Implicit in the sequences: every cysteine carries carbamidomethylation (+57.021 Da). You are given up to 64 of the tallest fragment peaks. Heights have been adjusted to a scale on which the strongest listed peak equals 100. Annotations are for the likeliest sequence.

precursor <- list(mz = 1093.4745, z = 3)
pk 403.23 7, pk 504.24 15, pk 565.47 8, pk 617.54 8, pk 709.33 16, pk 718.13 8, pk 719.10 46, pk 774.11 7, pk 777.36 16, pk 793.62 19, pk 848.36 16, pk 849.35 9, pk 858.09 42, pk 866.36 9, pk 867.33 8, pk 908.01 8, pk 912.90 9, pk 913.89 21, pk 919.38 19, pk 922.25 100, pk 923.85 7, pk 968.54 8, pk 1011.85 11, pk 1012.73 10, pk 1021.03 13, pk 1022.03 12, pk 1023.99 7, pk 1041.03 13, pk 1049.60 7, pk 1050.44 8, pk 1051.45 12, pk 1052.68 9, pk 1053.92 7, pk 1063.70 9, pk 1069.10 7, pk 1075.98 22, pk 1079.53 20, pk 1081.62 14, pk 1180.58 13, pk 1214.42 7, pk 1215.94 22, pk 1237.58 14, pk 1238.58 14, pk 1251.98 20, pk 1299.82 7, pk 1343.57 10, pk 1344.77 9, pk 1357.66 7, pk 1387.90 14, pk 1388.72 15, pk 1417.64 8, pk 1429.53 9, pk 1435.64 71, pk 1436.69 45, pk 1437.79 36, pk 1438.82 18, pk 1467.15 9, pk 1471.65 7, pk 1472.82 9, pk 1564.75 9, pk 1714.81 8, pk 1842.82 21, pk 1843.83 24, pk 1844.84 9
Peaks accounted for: {"y4": 403.23, "y5": 504.24, "b6": 565.47, "y7": 777.36, "b14 2+": 793.62, "y8": 848.36, "y8 13C": 849.35, "b15 2+": 858.09, "y9": 919.38, "b16 2+": 922.25, "y18 2+": 968.54, "y19-H2O 2+": 1023.99, "b19-H2O 2+": 1041.03, "b19 2+": 1050.44, "b10": 1051.45, "y10": 1079.53, "y11 or b21 2+": 1180.58, "b11": 1214.42, "b22 2+": 1215.94, "y12": 1237.58, "y12 13C": 1238.58, "b23 2+": 1251.98, "b12": 1343.57, "y24 2+": 1357.66, "b25 2+": 1387.90, "y14-H2O": 1417.64, "y14": 1435.64, "y14 13C": 1436.69, "b13": 1471.65, "y15": 1564.75, "b15": 1714.81}
Best match: AADAHVDAHYYEQNEQ[Deamidated]PTGTCAACITGGNR (0.40); alternatively AADAHVDAHYYEQNEQPTGTCAACITGGNR selected as M+1 (0.20); alternatively AADAHVDAHYYEQN[Deamidated]EQPTGTCAACITGGNR (0.15); alternatively AADAHVDAHYYEQ[Deamidated]NEQPTGTCAACITGGNR (0.05); alternatively something unlisted (0.20)
Protein: Adenosine kinase (Adk, P55264)
Residues: 119-148

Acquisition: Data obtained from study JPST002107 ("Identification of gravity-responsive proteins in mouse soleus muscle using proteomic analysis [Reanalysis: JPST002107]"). organism=Mus musculus. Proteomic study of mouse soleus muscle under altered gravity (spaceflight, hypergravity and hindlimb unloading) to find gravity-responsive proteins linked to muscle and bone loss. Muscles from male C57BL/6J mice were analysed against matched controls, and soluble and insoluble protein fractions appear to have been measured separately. Proteins were subjected to digestion with trypsin. Note that the data were acquired on LTQ Orbitrap Elite with CID fragmentation. Fragment tolerance: 0.5 m/z.